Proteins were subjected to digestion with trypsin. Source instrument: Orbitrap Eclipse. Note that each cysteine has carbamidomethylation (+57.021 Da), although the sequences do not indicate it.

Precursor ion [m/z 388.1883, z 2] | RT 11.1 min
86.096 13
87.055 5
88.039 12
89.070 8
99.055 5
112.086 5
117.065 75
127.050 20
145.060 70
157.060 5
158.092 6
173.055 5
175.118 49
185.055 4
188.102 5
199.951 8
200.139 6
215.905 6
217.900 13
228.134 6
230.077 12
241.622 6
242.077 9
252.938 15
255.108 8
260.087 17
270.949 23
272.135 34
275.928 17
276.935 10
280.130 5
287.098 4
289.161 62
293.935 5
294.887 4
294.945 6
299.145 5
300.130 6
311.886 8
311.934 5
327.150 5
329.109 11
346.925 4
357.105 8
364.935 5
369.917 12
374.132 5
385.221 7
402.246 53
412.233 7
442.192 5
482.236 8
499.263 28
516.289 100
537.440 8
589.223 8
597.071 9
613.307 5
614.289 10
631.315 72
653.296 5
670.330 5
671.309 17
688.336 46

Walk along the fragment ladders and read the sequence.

A neutral mass of 774.362 Da follows from the precursor at m/z 388.1883 with charge 2+.

The y ladder begins at 19.018 (water plus a proton) and is read from the C-terminus:
y1 175.118: +156.100 = R
y2 289.161: +114.043 = N
y3 402.246: +113.085 = L/I
y4 516.289: +114.043 = N
y5 631.315: +115.026 = D
y6 688.336: +57.021 = G
Difference between MH+ and the last y ion: 87.03 = S

b series, read from the N-terminus, beginning at a proton (1.007):
b2 145.060: +144.053 = a gap that could be G + S
b3 260.087: +115.027 = D
b4 374.132: +114.045 = N
From the last b ion to the whole peptide (MH+, less water): 383.23 = a stretch that the mass alone does not identify

The assignment is SGDNLNR, and calculation gives its mass as 774.362 Da. Note that the steps do not separate L from I.

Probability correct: 0.99
Explained peaks:
ion	m/z
imm(L/I)	86.096
imm(N)	87.055
imm(D)	88.039
imm(R-NH3)	112.086
a2+	117.065
b2-H2O+	127.050
b2+	145.060
y1-NH3+	158.092
internal-GD	173.055
y1+	175.118
internal-NL-CO	200.139
internal-NL	228.134
internal-DN	230.077
b3-H2O+	242.077
b3+	260.087
y2-NH3+	272.135
internal-GDN	287.098
y2+	289.161
b4-NH3+	357.105
b4+	374.132
y3-NH3+	385.221
y3+	402.246
y4-NH3+	499.263
y4+	516.289
y5-H2O+	613.307
y5-NH3+	614.289
y5+	631.315
y6-H2O+	670.330
y6-NH3+	671.309
y6+	688.336